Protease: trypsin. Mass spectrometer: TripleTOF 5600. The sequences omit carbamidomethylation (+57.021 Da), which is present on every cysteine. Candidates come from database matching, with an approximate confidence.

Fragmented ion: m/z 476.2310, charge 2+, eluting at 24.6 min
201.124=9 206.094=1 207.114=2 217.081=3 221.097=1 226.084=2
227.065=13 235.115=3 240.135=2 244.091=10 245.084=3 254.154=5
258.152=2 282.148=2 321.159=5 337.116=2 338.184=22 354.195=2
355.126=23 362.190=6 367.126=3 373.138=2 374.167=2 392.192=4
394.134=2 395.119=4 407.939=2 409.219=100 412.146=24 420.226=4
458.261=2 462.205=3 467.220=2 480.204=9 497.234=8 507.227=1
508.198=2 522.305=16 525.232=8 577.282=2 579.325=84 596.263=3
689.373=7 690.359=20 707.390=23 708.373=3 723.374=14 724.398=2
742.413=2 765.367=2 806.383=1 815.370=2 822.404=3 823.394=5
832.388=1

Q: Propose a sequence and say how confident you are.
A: {"EDQGIAYR": "99%"}

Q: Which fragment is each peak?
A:
ion	m/z
a(2)	217.081
b(2)-H2O	227.065
DQ internal	244.091
y(2)-NH3	321.159
y(2)	338.184
y(6)++	354.195
b(3)-H2O	355.126
b(3)	373.138
y(3)-NH3	392.192
y(3)	409.219
b(4)-H2O	412.146
precursor-H2O++	467.220
y(4)	522.305
b(5)-H2O	525.232
y(5)	579.325
b(6)-H2O	596.263
y(6)-NH3	690.359
y(6)	707.390
y(7)	822.404

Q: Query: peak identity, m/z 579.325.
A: The peak at m/z 579.325 is the ion y(5), which here means the last 5 residues (GIAYR), charge 1+.

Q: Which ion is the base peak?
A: The m/z 409.219 peak is y(3), meaning the last 3 residues (AYR), charge 1+.

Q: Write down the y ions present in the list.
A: y2, y3, y4, y5, y6 and y7.

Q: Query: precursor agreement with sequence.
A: Since the calculated m/z is 476.2302, the error works out to +1.8 ppm.